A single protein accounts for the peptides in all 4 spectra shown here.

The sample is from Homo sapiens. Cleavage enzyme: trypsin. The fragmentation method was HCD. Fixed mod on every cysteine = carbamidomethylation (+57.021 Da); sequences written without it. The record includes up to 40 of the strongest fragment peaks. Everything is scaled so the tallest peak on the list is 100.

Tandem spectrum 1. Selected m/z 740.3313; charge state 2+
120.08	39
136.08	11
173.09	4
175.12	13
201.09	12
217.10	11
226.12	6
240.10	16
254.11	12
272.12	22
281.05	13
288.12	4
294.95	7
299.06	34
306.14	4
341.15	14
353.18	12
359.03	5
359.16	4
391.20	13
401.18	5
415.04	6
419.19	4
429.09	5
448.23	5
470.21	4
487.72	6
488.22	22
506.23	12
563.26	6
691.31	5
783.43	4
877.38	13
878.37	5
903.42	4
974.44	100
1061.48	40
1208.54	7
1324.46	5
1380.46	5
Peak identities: 175.12 is y1 +R; 448.23 is y3 +WS; 563.26 is y4 +D; 691.31 is y5 +Q; 877.38 is y7 +GQ(deam); 974.44 is y8 +P; 487.72 is y8++; 1061.48 is y9 +S; 1208.54 is y10 +F; 201.09 is b2 +EA; 272.12 is b3 +A; 419.19 is b4 +F; 506.23 is b5 +S; 254.11 is b3-H2O; 401.18 is b4-H2O; 488.22 is b5-H2O; 173.09 is a2; 391.20 is a4; 306.14 is internal AFS; 120.08 is F immonium
Candidates:
- EAAFSPGQ(deam)QDWSR (90%)
- EAAFSPGQQ(deam)DWSR (10%)

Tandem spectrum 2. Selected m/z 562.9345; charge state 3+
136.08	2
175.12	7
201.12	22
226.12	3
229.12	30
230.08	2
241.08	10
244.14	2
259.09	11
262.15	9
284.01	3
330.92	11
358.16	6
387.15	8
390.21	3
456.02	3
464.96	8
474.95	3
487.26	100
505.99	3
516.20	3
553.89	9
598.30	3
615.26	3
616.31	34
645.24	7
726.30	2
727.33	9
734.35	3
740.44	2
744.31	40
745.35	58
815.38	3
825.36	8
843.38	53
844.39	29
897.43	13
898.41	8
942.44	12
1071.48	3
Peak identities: 175.12 is y1 +R; 262.15 is y2 +S; 390.21 is y3 +Q; 487.26 is y4 +P; 244.14 is y4++; 616.31 is y5 +E; 745.35 is y6 +E; 615.26 is b6; 744.31 is b7 +E; 843.38 is b8 +V; 942.44 is b9 +V; 1071.48 is b10 +E; 598.30 is y5-H2O; 726.30 is b7-H2O; 825.36 is b8-H2O; 815.38 is a8; 201.12 is internal EV-CO; 226.12 is internal PQ; 229.12 is internal EV; 241.08 is internal EE-H2O; 259.09 is internal EE; 358.16 is internal EEV; 387.15 is internal PSSD; 516.20 is internal PSSDE; 645.24 is internal PSSDEE
Candidates:
- VPSSDEEVVEEPQSR (99%)

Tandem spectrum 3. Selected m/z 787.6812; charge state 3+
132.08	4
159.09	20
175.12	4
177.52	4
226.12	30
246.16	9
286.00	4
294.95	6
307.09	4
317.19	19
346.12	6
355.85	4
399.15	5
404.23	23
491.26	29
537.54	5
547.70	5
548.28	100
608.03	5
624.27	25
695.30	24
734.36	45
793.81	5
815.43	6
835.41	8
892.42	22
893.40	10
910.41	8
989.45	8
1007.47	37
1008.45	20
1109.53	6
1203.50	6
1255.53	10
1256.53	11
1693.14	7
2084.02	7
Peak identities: 175.12 is y1 +R; 246.16 is y2 +A; 317.19 is y3 +A; 404.23 is y4 +S; 491.26 is y5 +S; 548.28 is y6 +G; 734.36 is y7 +W; 835.41 is y8 +T; 892.42 is y9 +G; 1007.47 is y10 +D; 226.12 is b2 +PQ; 624.27 is b6; 695.30 is b7 +A; 910.41 is b9 +SQ; 1255.53 is b12 +TED; 989.45 is y10-H2O; 346.12 is internal TED; 399.15 is internal PDGE; 159.09 is W immonium; 1256.53 is b12 M+1
Candidates:
- PQPDGEASQTEDVDGTWGSSAAR (99%)

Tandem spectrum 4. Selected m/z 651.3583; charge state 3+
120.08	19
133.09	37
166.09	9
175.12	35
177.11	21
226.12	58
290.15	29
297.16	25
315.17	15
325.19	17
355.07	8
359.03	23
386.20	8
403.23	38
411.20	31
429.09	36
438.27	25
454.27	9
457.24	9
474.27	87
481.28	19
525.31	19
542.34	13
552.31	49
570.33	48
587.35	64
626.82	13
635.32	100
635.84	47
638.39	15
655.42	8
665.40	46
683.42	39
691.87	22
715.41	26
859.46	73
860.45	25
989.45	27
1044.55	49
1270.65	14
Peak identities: 175.12 is y1 +R; 290.15 is y2 +D; 403.23 is y3 +L; 474.27 is y4 +A; 587.35 is y5 +L; 715.41 is y6 +Q; 859.46 is y8 +GS; 1044.55 is y10 +GQ; 691.87 is y13++ +LPQ; 315.17 is b4; 570.33 is b7 +LAA; 683.42 is b8 +L; 386.20 is y3-NH3; 457.24 is y4-NH3; 626.82 is y12-NH3++; 297.16 is b4-H2O; 481.28 is b6-H2O; 552.31 is b7-H2O; 665.40 is b8-H2O; 655.42 is a8; 226.12 is internal PQ; 411.20 is internal PQGQ
Candidates:
- LGGSLAALPQGQGSQLALDR (99%)

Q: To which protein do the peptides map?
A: 182 kDa tankyrase-1-binding protein (TNKS1BP1, Q9C0C2).